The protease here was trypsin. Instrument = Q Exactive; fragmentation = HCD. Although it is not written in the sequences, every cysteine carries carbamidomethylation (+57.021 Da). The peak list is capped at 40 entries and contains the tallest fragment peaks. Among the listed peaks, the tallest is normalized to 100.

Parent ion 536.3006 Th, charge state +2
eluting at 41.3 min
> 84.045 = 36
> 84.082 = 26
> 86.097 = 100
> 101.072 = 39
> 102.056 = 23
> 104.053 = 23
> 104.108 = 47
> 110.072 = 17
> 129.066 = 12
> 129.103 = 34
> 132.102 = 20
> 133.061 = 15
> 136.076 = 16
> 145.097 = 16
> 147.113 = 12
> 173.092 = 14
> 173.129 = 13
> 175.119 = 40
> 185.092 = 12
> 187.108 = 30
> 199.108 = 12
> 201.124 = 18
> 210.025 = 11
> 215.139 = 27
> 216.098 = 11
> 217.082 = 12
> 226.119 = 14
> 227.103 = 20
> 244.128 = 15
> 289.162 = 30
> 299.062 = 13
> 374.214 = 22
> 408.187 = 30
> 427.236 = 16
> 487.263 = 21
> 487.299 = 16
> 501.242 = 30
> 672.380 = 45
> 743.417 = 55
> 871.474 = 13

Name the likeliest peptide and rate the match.
LSQAGQLAQR, probability 0.99

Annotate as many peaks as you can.
| m/z | ion |
|---|---|
| 175.119 | y(1) |
| 374.214 | y(3) |
| 487.299 | y(4) |
| 672.380 | y(6) |
| 743.417 | y(7) |
| 871.474 | y(8) |
| 201.124 | b(2) |
| 173.129 | a(2) |
| 84.045 | Imm-Q-NH3 |
| 86.097 | Imm-L/I |
| 101.072 | Imm-Q |

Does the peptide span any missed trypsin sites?
No.

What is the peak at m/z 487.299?
The identity of the m/z 487.299 peak is y(4): the last 4 residues (LAQR), charge 1+.

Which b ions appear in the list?
b2.